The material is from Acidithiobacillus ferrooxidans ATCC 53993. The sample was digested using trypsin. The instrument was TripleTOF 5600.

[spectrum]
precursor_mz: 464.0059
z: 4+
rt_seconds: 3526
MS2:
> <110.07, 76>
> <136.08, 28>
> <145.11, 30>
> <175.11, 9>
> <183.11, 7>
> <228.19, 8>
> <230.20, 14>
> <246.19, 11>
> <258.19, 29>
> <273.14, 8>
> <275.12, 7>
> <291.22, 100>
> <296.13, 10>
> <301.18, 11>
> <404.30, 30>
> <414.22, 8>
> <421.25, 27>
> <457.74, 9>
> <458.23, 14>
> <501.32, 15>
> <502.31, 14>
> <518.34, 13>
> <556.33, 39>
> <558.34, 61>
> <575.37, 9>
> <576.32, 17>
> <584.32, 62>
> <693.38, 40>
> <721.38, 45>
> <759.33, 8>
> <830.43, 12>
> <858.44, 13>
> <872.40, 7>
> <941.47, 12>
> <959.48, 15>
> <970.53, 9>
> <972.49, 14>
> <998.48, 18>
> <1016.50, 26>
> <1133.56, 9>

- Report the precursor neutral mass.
  By the relation M = (m/z − 1.00728) × 4, M is 1851.994 Da.

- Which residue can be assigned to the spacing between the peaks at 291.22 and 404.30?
  The gap equals 113.08 and corresponds to leucine or isoleucine (L/I), which has a residue mass of 113.08.

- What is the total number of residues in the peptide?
  It has 13 residues.

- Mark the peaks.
  y1+ 291.22 | y2+ 404.30 | y3+ 518.34 | y4+ 575.37 | b1+ 258.19 | b2+ 421.25 | b3+ 584.32 | b4+ 721.38 | b5+ 858.44 | b6+ 959.48 | b7+ 1016.50 | y3-NH3+ 501.32 | y4-NH3+ 558.34 | b6-H2O+ 941.47 | b7-H2O+ 998.48 | a1+ 230.20 | a3+ 556.33 | a4+ 693.38 | int(HH) 275.12 | int(HTG) 296.13 | immonium H 110.07 | immonium Y 136.08 | tag ion 145.11

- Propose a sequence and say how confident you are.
  [iTRAQ4plex]-IYYHHTGYVGNLK[iTRAQ4plex], near certain, 99%

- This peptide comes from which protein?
  Large ribosomal subunit protein uL13 (rplM, B5EQH8), residues 73 to 85.